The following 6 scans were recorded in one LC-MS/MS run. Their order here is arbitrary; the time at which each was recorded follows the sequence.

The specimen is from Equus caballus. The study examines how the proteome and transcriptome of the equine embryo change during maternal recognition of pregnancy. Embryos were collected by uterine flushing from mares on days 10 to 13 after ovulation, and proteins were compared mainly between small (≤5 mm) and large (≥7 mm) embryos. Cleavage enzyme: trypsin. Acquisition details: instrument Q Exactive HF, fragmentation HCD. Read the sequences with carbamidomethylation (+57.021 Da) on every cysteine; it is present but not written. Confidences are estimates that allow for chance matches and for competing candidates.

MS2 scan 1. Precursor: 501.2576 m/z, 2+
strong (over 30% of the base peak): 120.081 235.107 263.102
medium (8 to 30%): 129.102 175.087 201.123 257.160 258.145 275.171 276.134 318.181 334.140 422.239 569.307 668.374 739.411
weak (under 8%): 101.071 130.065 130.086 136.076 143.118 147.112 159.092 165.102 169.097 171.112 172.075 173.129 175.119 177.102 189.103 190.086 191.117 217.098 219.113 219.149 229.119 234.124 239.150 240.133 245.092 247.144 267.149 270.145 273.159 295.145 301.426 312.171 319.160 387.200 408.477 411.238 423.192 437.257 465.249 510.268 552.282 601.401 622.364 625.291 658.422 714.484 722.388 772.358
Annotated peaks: 101.071 Q immonium; 120.081 F immonium; 129.102 y1-H2O; 130.086 y1-NH3; 143.118 int. AV-CO; 147.112 y1; 171.112 int. AV; 191.117 int. FA-CO; 219.113 int. FA; 219.149 int. VF-CO; 235.107 a2; 245.092 b2-H2O; 247.144 int. VF; 257.160 y2-H2O; 258.145 y2-NH3; 263.102 b2; 267.149 int. FF-CO; 275.171 y2; 276.134 int. FQ; 295.145 int. FF; 318.181 int. FAV; 334.140 b3; 422.239 y3; 465.249 int. FAVF; 552.282 y4-NH3; 569.307 y4; 668.374 y5; 722.388 y6-NH3; 739.411 y6
Peptide call: DFAVFFQK (0.99)
RT (min): 41.8

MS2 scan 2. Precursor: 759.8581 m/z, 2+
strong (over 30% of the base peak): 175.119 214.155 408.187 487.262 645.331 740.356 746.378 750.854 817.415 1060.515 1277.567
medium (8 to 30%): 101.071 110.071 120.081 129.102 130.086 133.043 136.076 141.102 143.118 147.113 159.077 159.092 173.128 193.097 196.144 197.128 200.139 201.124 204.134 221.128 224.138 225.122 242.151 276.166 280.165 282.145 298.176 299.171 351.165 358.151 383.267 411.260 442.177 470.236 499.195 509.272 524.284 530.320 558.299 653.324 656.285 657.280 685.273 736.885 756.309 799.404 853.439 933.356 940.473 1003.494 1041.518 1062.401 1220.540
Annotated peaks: 101.071 a1; 133.043 C(cam) immonium; 159.077 int. SA; 159.092 W immonium; 175.119 y1; 214.155 a2; 224.138 b2-H2O; 225.122 b2-NH3; 242.151 b2; 282.145 b3-NH3; 299.171 b3; 442.177 b4-NH3; 470.236 y5-NH3; 487.262 y5; 499.195 b5-NH3; 558.299 y6; 645.331 y7; 685.273 b6-NH3; 746.378 y8; 750.854 precursor-H2O 2+; 756.309 b7-NH3; 799.404 y9-H2O; 817.415 y9; 1003.494 y10; 1060.515 y11; 1220.540 y12; 1277.567 y13
Peptide call: QLGCGWATSAPGSAR (0.99)
RT (min): 31.2

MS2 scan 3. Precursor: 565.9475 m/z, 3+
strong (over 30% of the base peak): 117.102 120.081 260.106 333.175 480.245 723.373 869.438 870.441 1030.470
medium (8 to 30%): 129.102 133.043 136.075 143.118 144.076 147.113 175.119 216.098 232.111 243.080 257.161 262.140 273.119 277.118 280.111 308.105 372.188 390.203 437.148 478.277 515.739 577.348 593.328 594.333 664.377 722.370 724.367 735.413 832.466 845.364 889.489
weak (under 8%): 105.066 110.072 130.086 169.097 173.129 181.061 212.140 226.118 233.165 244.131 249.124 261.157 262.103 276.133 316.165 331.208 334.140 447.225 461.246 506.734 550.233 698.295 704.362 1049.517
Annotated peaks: 120.081 F immonium; 133.043 C(cam) immonium; 175.119 y1; 216.098 b2; 226.118 int. GPA; 257.161 y2-NH3; 273.119 b3; 331.208 y3; 372.188 b4; 461.246 y4-NH3; 478.277 y4; 577.348 y5; 664.377 y6; 735.413 y7; 832.466 y8; 889.489 y9; 1049.517 y10
Peptide call: SQGVFQCGPASVFGVR (0.99)
Probable co-eluting peptide: VCFELFADK/2 at m/z 564.77, with 147.113 y1; 260.106 b2; 262.140 y2; 333.175 y3; 480.245 y4; 593.328 y5; 722.370 y6; 869.438 y7
RT (min): 38.9

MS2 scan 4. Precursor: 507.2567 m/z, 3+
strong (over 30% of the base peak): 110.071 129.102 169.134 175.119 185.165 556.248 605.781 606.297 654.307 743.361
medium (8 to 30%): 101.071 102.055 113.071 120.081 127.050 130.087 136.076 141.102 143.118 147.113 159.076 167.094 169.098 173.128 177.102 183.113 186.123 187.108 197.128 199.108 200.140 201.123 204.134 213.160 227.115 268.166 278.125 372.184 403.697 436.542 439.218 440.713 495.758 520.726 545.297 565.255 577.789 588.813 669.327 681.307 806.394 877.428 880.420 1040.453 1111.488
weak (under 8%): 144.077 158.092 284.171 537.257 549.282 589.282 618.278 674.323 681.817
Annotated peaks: 110.071 H immonium; 158.092 y1-NH3; 169.134 int. VP-CO; 175.119 y1; 185.165 a2; 186.123 y3-H2O 2+; 197.128 int. VP; 213.160 b2; 268.166 int. PVA; 372.184 y6 2+; 436.542 y11 3+; 440.713 y7 2+; 520.726 y8 2+; 549.282 y4; 556.248 y9 2+; 565.255 int. PVACH; 605.781 y10 2+; 606.297 y5; 654.307 y11 2+; 743.361 y6; 880.420 y7; 1040.453 y8; 1111.488 y9
Peptide call: LVPVACHHGCTLR (0.99)
RT (min): 24.4

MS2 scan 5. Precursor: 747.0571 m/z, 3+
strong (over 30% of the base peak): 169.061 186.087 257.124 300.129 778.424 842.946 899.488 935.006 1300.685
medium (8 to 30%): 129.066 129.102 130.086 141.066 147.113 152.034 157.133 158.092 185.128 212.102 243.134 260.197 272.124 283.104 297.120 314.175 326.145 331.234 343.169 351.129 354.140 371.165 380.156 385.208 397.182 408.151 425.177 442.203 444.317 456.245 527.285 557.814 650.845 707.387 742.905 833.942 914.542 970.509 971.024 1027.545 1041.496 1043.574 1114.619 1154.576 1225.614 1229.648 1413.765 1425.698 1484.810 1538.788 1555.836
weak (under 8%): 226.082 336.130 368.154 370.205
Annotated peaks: 129.102 y1-H2O; 130.086 y1-NH3; 147.113 y1; 157.133 int. AL-CO; 158.092 a2; 169.061 b2-NH3; 185.128 int. AL; 186.087 b2; 243.134 int. LE; 257.124 int. NAA; 260.197 y2; 272.124 int. EAA; 283.104 b3-NH3; 300.129 b3; 331.234 y3; 343.169 a4; 354.140 b4-NH3; 370.205 int. NAAL; 371.165 b4; 385.208 int. AALE; 425.177 b5-NH3; 442.203 b5; 444.317 y4; 557.814 y10 2+; 650.845 y12 2+; 707.387 y13 2+; 742.905 y14 2+; 778.424 y15 2+; 833.942 y16-H2O 2+; 842.946 y16 2+; 899.488 y17 2+; 914.542 y8; 935.006 y18 2+; 1027.545 y20 2+; 1043.574 y9; 1114.619 y10; 1229.648 y11; 1300.685 y12; 1413.765 y13; 1484.810 y14; 1555.836 y15
Peptide call: GQNAALEAAIADAEQRGELAIK (0.99)
RT (min): 40.2

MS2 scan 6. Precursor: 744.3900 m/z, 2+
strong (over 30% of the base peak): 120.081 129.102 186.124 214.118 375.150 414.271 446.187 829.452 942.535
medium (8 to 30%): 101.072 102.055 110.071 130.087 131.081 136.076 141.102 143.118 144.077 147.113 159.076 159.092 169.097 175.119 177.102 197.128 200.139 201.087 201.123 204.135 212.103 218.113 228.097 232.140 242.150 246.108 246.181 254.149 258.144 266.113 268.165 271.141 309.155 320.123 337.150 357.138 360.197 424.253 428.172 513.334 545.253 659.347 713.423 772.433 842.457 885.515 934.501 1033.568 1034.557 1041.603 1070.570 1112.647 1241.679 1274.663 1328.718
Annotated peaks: 102.055 E immonium; 120.081 F immonium; 129.102 y1-H2O; 130.087 y1-NH3; 147.113 y1; 186.124 a2; 214.118 b2; 246.181 y2; 268.165 int. VPA; 271.141 b3; 320.123 int. GFD; 414.271 y4; 513.334 y5; 713.423 y7; 842.457 y8; 1070.570 y10; 1274.663 y12
Peptide call: NVGFDIEAEVPAVK (0.99)
RT (min): 39.1